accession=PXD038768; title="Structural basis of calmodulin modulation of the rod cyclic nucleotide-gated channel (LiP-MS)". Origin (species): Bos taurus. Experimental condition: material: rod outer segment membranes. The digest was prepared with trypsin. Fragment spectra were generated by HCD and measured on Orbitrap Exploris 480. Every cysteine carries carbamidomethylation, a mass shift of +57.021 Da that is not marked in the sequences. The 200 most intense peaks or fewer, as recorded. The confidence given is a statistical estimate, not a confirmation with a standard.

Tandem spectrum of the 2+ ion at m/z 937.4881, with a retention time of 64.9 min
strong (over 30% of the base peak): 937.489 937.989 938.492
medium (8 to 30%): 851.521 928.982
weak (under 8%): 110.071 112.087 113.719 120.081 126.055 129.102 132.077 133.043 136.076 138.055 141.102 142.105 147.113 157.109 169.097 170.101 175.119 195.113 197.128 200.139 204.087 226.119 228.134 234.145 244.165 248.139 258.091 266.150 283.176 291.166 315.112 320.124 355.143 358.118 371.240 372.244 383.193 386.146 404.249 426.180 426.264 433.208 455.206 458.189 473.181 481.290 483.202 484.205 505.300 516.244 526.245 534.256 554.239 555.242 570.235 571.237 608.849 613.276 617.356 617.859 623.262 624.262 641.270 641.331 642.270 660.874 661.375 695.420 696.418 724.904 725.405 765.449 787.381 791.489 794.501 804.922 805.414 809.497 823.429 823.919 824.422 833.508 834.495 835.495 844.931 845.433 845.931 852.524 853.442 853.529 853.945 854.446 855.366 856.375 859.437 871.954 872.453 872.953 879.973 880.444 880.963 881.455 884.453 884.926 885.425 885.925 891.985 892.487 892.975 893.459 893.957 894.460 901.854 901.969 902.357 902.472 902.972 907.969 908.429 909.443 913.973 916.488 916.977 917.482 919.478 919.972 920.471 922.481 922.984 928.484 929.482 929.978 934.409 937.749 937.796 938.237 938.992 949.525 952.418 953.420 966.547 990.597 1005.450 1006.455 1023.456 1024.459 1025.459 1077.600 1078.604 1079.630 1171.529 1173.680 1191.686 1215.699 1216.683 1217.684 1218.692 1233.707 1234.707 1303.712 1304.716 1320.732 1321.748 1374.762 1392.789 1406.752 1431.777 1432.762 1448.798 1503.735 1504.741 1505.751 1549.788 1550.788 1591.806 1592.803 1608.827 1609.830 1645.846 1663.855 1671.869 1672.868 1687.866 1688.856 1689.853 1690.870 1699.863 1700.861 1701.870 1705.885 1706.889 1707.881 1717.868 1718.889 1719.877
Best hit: APPCGASPGLDGGPLRPVR - 99%
Modified residues: only the fixed ones; Calculated mass: 1872.9629 Da; Share of listed intensity explained: 89%; From protein: Sodium/potassium/calcium exchanger 1 (SLC24A1, A0A3Q1M073); Location: 643-661; Species: Bos taurus; Order not fixed by the main ion series: P8-G9, G13-R16, P17-V18
Fragment assignments: 175.119 -> y1 | 371.240 -> y3 | 794.501 -> y7 | 851.521 -> y8 | 966.547 -> y9 | 1079.630 -> y10 | 1233.707 -> y12 | 617.356 -> y12²⁺ | 1320.732 -> y13 | 660.874 -> y13²⁺ | 1448.798 -> y15 | 724.904 -> y15²⁺ | 1608.827 -> y16 | 804.922 -> y16²⁺ | 1705.885 -> y17 | 853.442 -> y17²⁺ | 901.969 -> y18²⁺ | 169.097 -> b2 | 266.150 -> b3 | 426.180 -> b4 | 483.202 -> b5 | 554.239 -> b6 | 641.270 -> b7 | 908.429 -> b10 | 1023.456 -> b11 | 1503.735 -> b16 | 1699.863 -> b18 | 157.109 -> y1-H2O | 834.495 -> y8-NH3 | 949.525 -> y9-NH3 | 1215.699 -> y12-H2O | 1216.683 -> y12-NH3 | 608.849 -> y12-NH3²⁺ | 1303.712 -> y13-NH3 | 1431.777 -> y15-NH3 | 1591.806 -> y16-NH3 | 1687.866 -> y17-H2O | 1688.856 -> y17-NH3 | 844.931 -> y17-NH3²⁺ | 893.459 -> y18-NH3²⁺ | 248.139 -> b3-H2O | 623.262 -> b7-H2O | 1005.450 -> b11-H2O | 141.102 -> a2 | 455.206 -> a5 | 526.245 -> a6 | 613.276 -> a7 | 1671.869 -> a18 | 928.484 -> parent-H2O²⁺ | 928.982 -> parent-NH3²⁺ | 937.489 -> parent²⁺ | 195.113 -> int PP | 197.128 -> int PV | 258.091 -> int PC | 315.112 -> int PCG | 355.143 -> int PPC | 383.193 -> int PGLD | 386.146 -> int PCGA | 473.181 -> int PCGAS | 570.235 -> int PPCGAS | 112.087 -> imm R-NH3 | 133.043 -> imm C(cam) | 142.105 -> a2 13C | 170.101 -> b2 13C | 372.244 -> y3 13C | 484.205 -> b5 13C | 555.242 -> b6 13C | 571.237 -> int PPCGAS 13C | 617.859 -> y12²⁺ 13C | 624.262 -> b7-H2O 13C | 642.270 -> b7 13C | 661.375 -> y13²⁺ 13C | 725.405 -> y15²⁺ 13C | 835.495 -> y8-NH3 13C | 845.433 -> y17-NH3²⁺ 13C | 845.931 -> y17-NH3²⁺ 13C2 | 852.524 -> y8 13C | 853.529 -> y8 13C2 | 853.945 -> y17²⁺ 13C | 854.446 -> y17²⁺ 13C2 | 893.957 -> y18-NH3²⁺ 13C | 894.460 -> y18-NH3²⁺ 13C2 | 902.472 -> y18²⁺ 13C | 902.972 -> y18²⁺ 13C2 | 929.482 -> parent-NH3²⁺ 13C | 929.978 -> parent-NH3²⁺ 13C2 | 937.989 -> parent²⁺ 13C | 938.492 -> parent²⁺ 13C2 | 938.992 -> parent²⁺ 13C3 | 1006.455 -> b11-H2O 13C | 1024.459 -> b11 13C | 1025.459 -> b11 13C2 | 1217.684 -> y12-NH3 13C | 1218.692 -> y12-NH3 13C2 | 1234.707 -> y12 13C | 1304.716 -> y13-NH3 13C | 1504.741 -> b16 13C | 1505.751 -> b16 13C2 | 1592.803 -> y16-NH3 13C | 1609.830 -> y16 13C | 1672.868 -> a18 13C | 1689.853 -> y17-NH3 13C | 1690.870 -> y17-NH3 13C2 | 1700.861 -> b18 13C | 1701.870 -> b18 13C2 | 1706.889 -> y17 13C | 1707.881 -> y17 13C2